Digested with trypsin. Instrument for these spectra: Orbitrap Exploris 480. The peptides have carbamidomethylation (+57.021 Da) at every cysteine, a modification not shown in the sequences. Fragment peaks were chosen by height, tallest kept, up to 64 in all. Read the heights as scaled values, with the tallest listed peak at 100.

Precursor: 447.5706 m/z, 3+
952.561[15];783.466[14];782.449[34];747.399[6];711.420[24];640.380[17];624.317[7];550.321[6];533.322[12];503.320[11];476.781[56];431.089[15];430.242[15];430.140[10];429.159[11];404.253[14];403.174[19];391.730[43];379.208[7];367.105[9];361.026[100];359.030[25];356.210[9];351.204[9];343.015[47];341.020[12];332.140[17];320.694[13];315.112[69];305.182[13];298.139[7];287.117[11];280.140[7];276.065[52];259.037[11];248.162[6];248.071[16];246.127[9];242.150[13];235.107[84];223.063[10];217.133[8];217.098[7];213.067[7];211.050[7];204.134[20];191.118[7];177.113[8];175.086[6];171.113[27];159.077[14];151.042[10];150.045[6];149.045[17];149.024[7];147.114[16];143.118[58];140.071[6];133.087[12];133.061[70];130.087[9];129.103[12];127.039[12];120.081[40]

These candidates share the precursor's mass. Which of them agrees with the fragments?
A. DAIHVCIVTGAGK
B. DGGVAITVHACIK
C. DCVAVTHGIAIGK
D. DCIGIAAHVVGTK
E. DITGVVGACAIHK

DCIGIAAHVVGTK (D). Tally of matched b and y ions: 2 for A, 1 for B, 4 for C, 15 for D and 1 for E.

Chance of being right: 99%
Interpreted peaks: 129.103 y1-H2O | 130.087 y1-NH3 | 147.114 y1 | 242.150 internal-GIA | 248.071 a2 | 248.162 y2 | 276.065 b2 | 280.140 internal-AAH | 305.182 y3 | 320.694 y6^2 | 356.210 y7^2 | 379.208 internal-AAHV | 391.730 y8^2 | 404.253 y4 | 476.781 y10^2 | 503.320 y5 | 533.322 y11^2 | 640.380 y6 | 711.420 y7 | 782.449 y8 | 952.561 y10